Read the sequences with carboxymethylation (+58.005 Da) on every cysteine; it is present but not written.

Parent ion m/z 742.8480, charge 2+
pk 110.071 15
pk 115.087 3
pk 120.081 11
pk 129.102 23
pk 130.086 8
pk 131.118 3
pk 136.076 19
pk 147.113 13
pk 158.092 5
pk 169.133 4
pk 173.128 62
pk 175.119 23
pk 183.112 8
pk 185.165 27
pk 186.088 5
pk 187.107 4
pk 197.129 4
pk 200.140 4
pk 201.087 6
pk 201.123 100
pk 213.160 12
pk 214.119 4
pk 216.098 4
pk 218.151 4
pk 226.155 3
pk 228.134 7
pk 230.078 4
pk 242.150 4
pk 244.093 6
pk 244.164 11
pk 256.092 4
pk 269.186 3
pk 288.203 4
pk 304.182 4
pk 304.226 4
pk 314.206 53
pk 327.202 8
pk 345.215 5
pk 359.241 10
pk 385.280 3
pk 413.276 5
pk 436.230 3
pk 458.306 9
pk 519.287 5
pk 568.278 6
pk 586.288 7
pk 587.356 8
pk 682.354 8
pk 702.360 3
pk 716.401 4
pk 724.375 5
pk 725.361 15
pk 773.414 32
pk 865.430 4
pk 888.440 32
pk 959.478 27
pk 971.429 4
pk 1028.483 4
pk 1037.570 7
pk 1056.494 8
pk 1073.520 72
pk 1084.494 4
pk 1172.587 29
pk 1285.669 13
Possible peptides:
* INDNYYEDLTPK 0.90
Mods: none
Matched intensity: 15%
Backbone bonds with an ion: 8 of 11
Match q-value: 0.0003
Precursor neutral mass: 1483.681 Da
Cleavage: one end was not made by the enzyme
Order not shown by the fragments: I1-N2, D3-N4, E7-D8
Assigned peaks:
pk 110.071 15 = unknown
pk 115.087 3 = unknown
pk 120.081 11 = unknown
pk 129.102 23 = y1-H2O
pk 130.086 8 = y1-NH3
pk 131.118 3 = unknown
pk 136.076 19 = immonium Y
pk 147.113 13 = y1
pk 158.092 5 = unknown
pk 169.133 4 = unknown
pk 173.128 62 = unknown
pk 175.119 23 = unknown
pk 183.112 8 = unknown
pk 185.165 27 = unknown
pk 186.088 5 = unknown
pk 187.107 4 = unknown
pk 197.129 4 = unknown
pk 200.140 4 = a2
pk 201.087 6 = unknown
pk 201.123 100 = unknown
pk 213.160 12 = unknown
pk 214.119 4 = unknown
pk 216.098 4 = unknown
pk 218.151 4 = unknown
pk 226.155 3 = y2-H2O
pk 228.134 7 = b2
pk 230.078 4 = unknown
pk 242.150 4 = unknown
pk 244.093 6 = unknown
pk 244.164 11 = y2
pk 256.092 4 = unknown
pk 269.186 3 = unknown
pk 288.203 4 = unknown
pk 304.182 4 = unknown
pk 304.226 4 = unknown
pk 314.206 53 = unknown
pk 327.202 8 = y3-H2O
pk 345.215 5 = y3
pk 359.241 10 = unknown
pk 385.280 3 = unknown
pk 413.276 5 = unknown
pk 436.230 3 = unknown
pk 458.306 9 = y4
pk 519.287 5 = unknown
pk 568.278 6 = unknown
pk 586.288 7 = unknown
pk 587.356 8 = unknown
pk 682.354 8 = unknown
pk 702.360 3 = y6
pk 716.401 4 = unknown
pk 724.375 5 = unknown
pk 725.361 15 = unknown
pk 773.414 32 = unknown
pk 865.430 4 = y7
pk 888.440 32 = unknown
pk 959.478 27 = unknown
pk 971.429 4 = unknown
pk 1028.483 4 = y8
pk 1037.570 7 = unknown
pk 1056.494 8 = unknown
pk 1073.520 72 = unknown
pk 1084.494 4 = unknown
pk 1172.587 29 = unknown
pk 1285.669 13 = unknown

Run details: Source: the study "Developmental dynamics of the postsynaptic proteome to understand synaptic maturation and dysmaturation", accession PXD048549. The study covers Callithrix jacchus and Mus musculus. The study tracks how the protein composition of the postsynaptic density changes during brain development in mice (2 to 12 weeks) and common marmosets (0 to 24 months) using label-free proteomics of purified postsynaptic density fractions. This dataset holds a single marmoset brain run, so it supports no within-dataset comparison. Sample conditions: health: normal; time: adult; extract: postsynaptic density fraction. Protein cleavage by trypsin. Mass spectrometer: Q Exactive HF-X. Fragmentation method: HCD.